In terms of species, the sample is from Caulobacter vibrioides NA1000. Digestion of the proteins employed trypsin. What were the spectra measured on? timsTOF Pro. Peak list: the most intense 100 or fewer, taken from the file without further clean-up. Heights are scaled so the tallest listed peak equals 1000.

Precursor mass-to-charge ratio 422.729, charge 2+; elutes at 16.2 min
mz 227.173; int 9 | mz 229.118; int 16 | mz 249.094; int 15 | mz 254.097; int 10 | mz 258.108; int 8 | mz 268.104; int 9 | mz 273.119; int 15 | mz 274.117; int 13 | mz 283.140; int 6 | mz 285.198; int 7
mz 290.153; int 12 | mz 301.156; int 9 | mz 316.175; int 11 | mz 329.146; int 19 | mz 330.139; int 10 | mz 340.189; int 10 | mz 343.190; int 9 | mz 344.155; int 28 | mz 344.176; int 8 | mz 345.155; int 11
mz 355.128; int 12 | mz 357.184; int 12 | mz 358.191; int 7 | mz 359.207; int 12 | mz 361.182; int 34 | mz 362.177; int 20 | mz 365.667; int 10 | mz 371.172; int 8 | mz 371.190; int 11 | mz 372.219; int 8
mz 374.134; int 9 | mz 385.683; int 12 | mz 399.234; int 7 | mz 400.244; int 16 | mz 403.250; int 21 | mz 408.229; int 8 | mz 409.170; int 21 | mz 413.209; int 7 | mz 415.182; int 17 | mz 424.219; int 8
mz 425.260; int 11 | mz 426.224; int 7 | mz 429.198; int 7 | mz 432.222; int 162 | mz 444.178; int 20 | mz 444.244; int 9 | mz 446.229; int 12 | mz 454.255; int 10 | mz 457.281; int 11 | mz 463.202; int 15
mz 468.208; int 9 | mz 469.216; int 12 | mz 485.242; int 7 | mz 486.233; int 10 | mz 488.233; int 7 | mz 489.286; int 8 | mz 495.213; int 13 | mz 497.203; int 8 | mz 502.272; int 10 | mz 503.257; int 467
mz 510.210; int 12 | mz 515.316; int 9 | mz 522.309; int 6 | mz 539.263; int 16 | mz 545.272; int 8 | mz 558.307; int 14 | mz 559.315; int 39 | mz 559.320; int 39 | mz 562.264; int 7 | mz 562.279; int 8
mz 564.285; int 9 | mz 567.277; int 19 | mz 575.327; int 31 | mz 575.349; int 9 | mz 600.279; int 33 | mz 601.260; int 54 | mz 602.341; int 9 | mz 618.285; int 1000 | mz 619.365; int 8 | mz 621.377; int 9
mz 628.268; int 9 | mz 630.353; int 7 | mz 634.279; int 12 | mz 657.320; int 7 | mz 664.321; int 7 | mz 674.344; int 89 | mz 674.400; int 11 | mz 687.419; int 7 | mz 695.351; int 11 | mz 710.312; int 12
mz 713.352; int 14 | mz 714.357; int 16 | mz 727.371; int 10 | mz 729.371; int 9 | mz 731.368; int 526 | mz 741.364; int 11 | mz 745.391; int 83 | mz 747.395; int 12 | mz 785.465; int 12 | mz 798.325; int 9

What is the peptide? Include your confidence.
ILDAAADR [99%]

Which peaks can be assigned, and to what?
227.173 b2, 229.118 int(LD), 258.108 int(DAA), 273.119 y2-17, 329.146 int(DAAA), 344.155 y3-17, 345.155 y3-17+i, 357.184 y7-18^2, 361.182 y3, 371.190 int(LDAA), 432.222 y4, 485.242 y5-18, 486.233 y5-17, 503.257 y5, 600.279 y6-18, 601.260 y6-17, 618.285 y6, 713.352 y7-18, 731.368 y7

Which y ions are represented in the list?
y3, y4, y5, y6 and y7.